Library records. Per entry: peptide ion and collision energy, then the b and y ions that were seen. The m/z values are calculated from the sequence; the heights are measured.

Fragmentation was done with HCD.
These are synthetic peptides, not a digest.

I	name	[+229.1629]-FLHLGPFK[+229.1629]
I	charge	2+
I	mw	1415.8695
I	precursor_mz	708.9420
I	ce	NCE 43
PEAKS
376.276 [719] y1
377.239 [999] b1
490.323 [799] b2
620.397 [260] y3
627.382 [589] b3
677.418 [909] y4
740.466 [130] b4
790.502 [390] y5
797.487 [110] b5
927.561 [110] y6
END

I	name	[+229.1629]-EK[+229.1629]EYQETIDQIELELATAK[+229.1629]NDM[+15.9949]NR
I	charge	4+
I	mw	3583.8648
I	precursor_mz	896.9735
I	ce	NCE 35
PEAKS
175.119 [130] y1
289.162 [50] y2
358.739 [20] b2^2
359.213 [60] b1
423.260 [240] b3^2
436.197 [140] y3
504.792 [190] b4^2
547.285 [30] y7^2
568.821 [290] b5^2
597.809 [40] y8^2
633.343 [579] b6^2
665.267 [30] y5
683.866 [659] b7^2
689.869 [70] y10^2
716.471 [30] b2
740.408 [280] b8^2
754.390 [50] y11^2
797.922 [999] b9^2
810.932 [90] y12^2
845.513 [60] b3
861.951 [829] b10^2
875.454 [140] y13^2
918.493 [220] b11^2
931.996 [60] y14^2
983.014 [440] b12^2
996.025 [40] y15^2
1008.577 [60] b4
1022.525 [80] y6
1039.557 [140] b13^2
1050.566 [30] b21^3
1053.539 [80] y16^2
1093.562 [30] y7
1104.078 [150] b14^2
1136.635 [60] b5
1137.592 [60] b23^3
1160.604 [70] y18^2
1194.610 [60] y8
1265.678 [150] b6
1366.725 [60] b7
1378.731 [30] y10
1479.810 [30] b8
1594.836 [80] b9
1722.895 [30] b10
END

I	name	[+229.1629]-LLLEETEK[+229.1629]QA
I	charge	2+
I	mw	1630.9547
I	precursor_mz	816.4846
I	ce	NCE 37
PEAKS
343.254 [999] b1
456.338 [749] b2
569.422 [350] b3
575.371 [370] y3
698.465 [320] b4
704.414 [160] y4
707.932 [300] b8^2
771.961 [230] b9^2
805.462 [260] y5
827.508 [270] b5
928.555 [160] b6
934.504 [220] y6
1057.598 [190] b7
1063.547 [320] y7
1176.631 [300] y8
1289.715 [320] y9
END

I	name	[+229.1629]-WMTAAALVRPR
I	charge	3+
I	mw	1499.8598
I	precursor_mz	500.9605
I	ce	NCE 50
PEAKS
175.119 [999] y1
264.174 [40] y4^2
272.172 [549] y2
356.235 [50] y6^2
416.250 [659] b1
427.272 [60] y8^2
527.341 [80] y4
547.290 [559] b2
648.338 [460] b3
711.462 [40] y6
719.375 [340] b4
782.500 [50] y7
790.412 [230] b5
853.537 [60] y8
END

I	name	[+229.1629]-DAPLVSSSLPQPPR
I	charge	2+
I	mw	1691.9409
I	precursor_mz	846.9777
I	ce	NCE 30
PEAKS
175.119 [110] y1
272.172 [40] y2
345.197 [999] b1
369.224 [360] y3
416.234 [999] b2
441.246 [20] y8^2
484.762 [50] y9^2
497.283 [20] y4
513.287 [120] b3
594.336 [320] y5
626.371 [310] b4
674.883 [20] y13^2
707.420 [80] y6
725.440 [350] b5
794.452 [120] y7
812.472 [110] b6
881.484 [160] y8
899.504 [60] b7
968.516 [519] y9
986.536 [130] b8
1067.584 [180] y10
1099.620 [230] b9
1180.668 [70] y11
1277.721 [769] y12
1324.731 [140] b11
1348.758 [390] y13
END

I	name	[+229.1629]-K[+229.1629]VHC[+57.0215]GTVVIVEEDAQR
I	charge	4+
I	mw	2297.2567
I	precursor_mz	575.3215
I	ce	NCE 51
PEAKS
175.119 [911] y1
245.124 [22] y4^2
275.190 [66] b3^3
294.218 [165] b1^2
303.178 [121] y2
328.534 [77] b4^3
343.752 [384] b2^2
347.541 [77] b5^3
374.215 [768] y3
381.223 [22] b6^3
412.281 [999] b3^2
489.242 [241] y4
492.297 [461] b4^2
520.807 [922] b5^2
571.331 [845] b6^2
587.428 [329] b1
618.284 [274] y5
620.865 [274] b7^2
670.400 [44] b8^2
686.497 [132] b2
747.327 [318] y6
823.555 [88] b3
846.395 [198] y7
959.479 [88] y8
1040.608 [33] b5
END

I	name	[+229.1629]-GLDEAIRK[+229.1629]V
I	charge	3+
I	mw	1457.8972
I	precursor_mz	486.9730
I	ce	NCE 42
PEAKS
118.086 [20] y1
287.192 [200] b1
316.226 [40] y3^2
372.768 [20] y4^2
400.276 [230] b2
408.287 [230] y5^2
472.808 [320] y6^2
475.344 [430] y2
492.787 [60] b7^2
515.303 [999] b3
530.322 [30] y7^2
586.864 [30] y8^2
644.345 [579] b4
715.382 [310] b5
828.466 [60] b6
984.568 [20] b7
END

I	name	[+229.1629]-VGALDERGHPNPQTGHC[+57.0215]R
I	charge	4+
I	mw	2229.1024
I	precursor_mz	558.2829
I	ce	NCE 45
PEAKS
175.119 [669] y1
236.608 [60] y3^2
329.239 [270] b1
335.150 [230] y2
386.260 [230] b2
428.198 [60] y7^2
457.297 [460] b3
472.209 [90] y3
485.780 [270] b7^2
514.290 [230] b8^2
529.230 [390] y4
570.381 [150] b4
582.820 [689] b9^2
630.278 [629] y5
685.408 [999] b5
688.368 [160] b11^2
758.336 [230] y6
814.451 [120] b6
855.389 [519] y7
END

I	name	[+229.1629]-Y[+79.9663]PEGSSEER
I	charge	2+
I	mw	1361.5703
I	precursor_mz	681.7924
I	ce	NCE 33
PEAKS
175.119 [759] y1
304.162 [999] y2
433.204 [50] y3
473.200 [939] b1
520.236 [70] y4
607.268 [50] y5
664.290 [589] y6
699.295 [350] b3
756.317 [130] b4
843.349 [120] b5
890.385 [769] y8
1059.423 [410] b7
1188.466 [340] b8
END

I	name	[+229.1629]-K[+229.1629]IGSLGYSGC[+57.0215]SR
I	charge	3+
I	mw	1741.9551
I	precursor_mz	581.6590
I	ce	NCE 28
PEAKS
175.119 [599] y1
262.151 [110] y2
294.218 [669] b1^2
350.760 [619] b2^2
379.270 [519] b3^2
422.786 [929] b4^2
479.203 [130] y4
479.328 [989] b5^2
507.839 [819] b6^2
566.235 [380] y5
589.371 [999] b7^2
632.887 [500] b8^2
661.398 [569] b9^2
729.298 [320] y6
741.413 [569] b10^2
784.929 [400] b11^2
786.320 [709] y7
899.404 [140] y8
986.436 [180] y9
1043.458 [300] y10
END

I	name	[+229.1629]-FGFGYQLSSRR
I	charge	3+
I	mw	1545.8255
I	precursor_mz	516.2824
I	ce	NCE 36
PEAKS
166.114 [20] y2^2
175.119 [519] y1
209.630 [30] y3^2
253.146 [50] y4^2
309.688 [80] y5^2
331.220 [10] y2
373.717 [80] y6^2
377.239 [90] b1
418.252 [50] y3
434.260 [230] b2
455.249 [40] y7^2
483.759 [40] y8^2
505.284 [170] y4
557.294 [30] y9^2
581.328 [220] b3
585.804 [160] y10^2
618.368 [120] y5
638.350 [999] b4
686.864 [180] b10^2
746.427 [40] y6
801.413 [340] b5
929.472 [180] b6
966.512 [10] y8
1042.556 [20] b7
1129.588 [10] b8
1170.601 [10] y10
1216.620 [20] b9
END

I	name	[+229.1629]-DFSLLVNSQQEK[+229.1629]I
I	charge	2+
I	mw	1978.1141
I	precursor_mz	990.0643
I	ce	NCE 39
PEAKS
345.197 [879] b1
489.360 [490] y2
492.266 [470] b2
579.298 [999] b3
618.402 [250] y3
692.382 [999] b4
746.461 [210] y4
805.466 [919] b5
874.520 [90] y5
904.534 [330] b6
924.517 [50] b12^2
961.552 [180] y6
1018.577 [140] b7
1075.594 [260] y7
1105.609 [60] b8
1174.663 [200] y8
1233.668 [40] b9
1287.747 [110] y9
1400.831 [30] y10
1487.863 [40] y11
1490.769 [30] b11
1634.932 [30] y12
END

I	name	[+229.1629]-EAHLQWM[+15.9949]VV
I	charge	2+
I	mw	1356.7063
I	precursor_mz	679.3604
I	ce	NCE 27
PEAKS
217.155 [10] y2
359.213 [10] b1
364.190 [80] y3
404.729 [140] b5^2
430.250 [10] b2
497.769 [250] b6^2
550.269 [80] y4
567.309 [90] b3
571.287 [999] b7^2
620.821 [609] b8^2
678.328 [20] y5
680.393 [150] b4
791.412 [20] y6
808.451 [230] b5
994.531 [80] b6
END

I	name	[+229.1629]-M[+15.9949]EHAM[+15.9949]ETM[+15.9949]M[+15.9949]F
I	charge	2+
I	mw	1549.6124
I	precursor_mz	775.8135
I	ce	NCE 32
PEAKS
166.086 [21] y1
313.122 [744] y2
377.206 [74] b1
431.193 [255] b5^2
460.157 [468] y3
495.715 [372] b6^2
506.248 [159] b2
546.239 [691] b7^2
561.205 [159] y4
619.756 [999] b8^2
643.307 [531] b3
693.274 [414] b9^2
714.344 [606] b4
837.283 [85] y6
861.380 [276] b5
908.320 [32] y7
990.422 [393] b6
1091.470 [340] b7
1238.505 [138] b8
END